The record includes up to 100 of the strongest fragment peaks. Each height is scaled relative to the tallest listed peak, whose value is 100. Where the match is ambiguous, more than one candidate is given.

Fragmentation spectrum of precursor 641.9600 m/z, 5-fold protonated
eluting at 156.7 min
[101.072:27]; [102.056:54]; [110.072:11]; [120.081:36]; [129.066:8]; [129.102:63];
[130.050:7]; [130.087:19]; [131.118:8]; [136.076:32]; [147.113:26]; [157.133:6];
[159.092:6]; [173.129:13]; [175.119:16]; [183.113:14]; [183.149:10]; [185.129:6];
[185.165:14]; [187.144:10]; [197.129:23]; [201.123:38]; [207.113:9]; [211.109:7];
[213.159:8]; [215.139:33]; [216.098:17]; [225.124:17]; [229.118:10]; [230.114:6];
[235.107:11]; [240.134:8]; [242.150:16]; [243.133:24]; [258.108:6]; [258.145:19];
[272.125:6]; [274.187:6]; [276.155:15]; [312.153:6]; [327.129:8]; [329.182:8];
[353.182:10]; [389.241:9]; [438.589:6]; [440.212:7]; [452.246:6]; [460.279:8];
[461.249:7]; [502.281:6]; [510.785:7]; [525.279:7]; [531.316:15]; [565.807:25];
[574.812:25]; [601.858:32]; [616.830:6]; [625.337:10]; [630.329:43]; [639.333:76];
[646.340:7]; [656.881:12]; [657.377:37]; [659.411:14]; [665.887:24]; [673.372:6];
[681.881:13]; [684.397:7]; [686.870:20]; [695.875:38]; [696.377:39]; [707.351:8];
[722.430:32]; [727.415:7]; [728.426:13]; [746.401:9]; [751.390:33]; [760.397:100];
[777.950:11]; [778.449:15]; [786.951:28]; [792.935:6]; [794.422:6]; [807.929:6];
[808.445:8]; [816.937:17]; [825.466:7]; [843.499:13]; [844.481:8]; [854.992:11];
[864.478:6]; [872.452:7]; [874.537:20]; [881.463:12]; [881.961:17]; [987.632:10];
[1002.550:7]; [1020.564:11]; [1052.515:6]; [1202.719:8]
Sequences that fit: {"EVTQLRHGVQELEIELQSQLSKKAALEK picked at isotope +1": 0.90}
Monoisotopic mass: 3203.7514 Da
Explained intensity: 75%
Bond coverage: 21 of 27
Protein match: Keratin, type I cytoskeletal 9 (KRT9, P35527)
Location: 369-396
Taxon: Homo sapiens
Neutral mass: 3204.764 Da (M+1 peak)
Annotated peaks:
b13²⁺ 760.397
b11²⁺ 639.333
y1-H2O 129.102
a1 102.056
b11-H2O²⁺ 630.329
b12²⁺ isotope 696.377
a2 201.123
b12²⁺ 695.875
y12-NH3²⁺ 657.377
int EL-CO 215.139
b13-H2O²⁺ 751.390
y13²⁺ 722.430
y11²⁺ 601.858
y14²⁺ 786.951
Imm-Q 101.072
y1 147.113
b10²⁺ 574.812
b10-H2O²⁺ 565.807
y12²⁺ 665.887
int EL 243.133
y8 874.537
b12-H2O²⁺ 686.870
y1-NH3 130.087
y2-H2O 258.145
int EL-H2O 225.124
b14²⁺ 816.937
int QS 216.098
b15²⁺ isotope 881.961
int QL 242.150
y2 276.155
y14-NH3²⁺ 778.449
y5 531.316
y6 659.411
y15²⁺ 843.499
y12-H2O²⁺ 656.881
b15²⁺ 881.463
Imm-H 110.072
y14-H2O²⁺ 777.950
b9 1020.564
b2 229.118
y9 987.632
y3 389.241
int VTQ 329.182
y4 460.279
y11 1202.719
b9-H2O 1002.550
b4-H2O 440.212
b6 727.415
b15-H2O²⁺ 872.452
b2-H2O 211.109
b9²⁺ 510.785
b8²⁺ 461.249
int AL-CO 157.133
b8-H2O²⁺ 452.246
b7 864.478
b14-H2O²⁺ 807.929
b3-H2O 312.153
int TQ 230.114
int QE 258.108
int AL 185.129

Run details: The sample is from Homo sapiens. Conditions of this sample: material: peripheral blood mononuclear cells; treatment: untreated control; extract: cytoplasmic proteins; method: LC-MS/MS, Q Exactive. Proteolytic enzyme: trypsin. MS/MS fragmentation: HCD.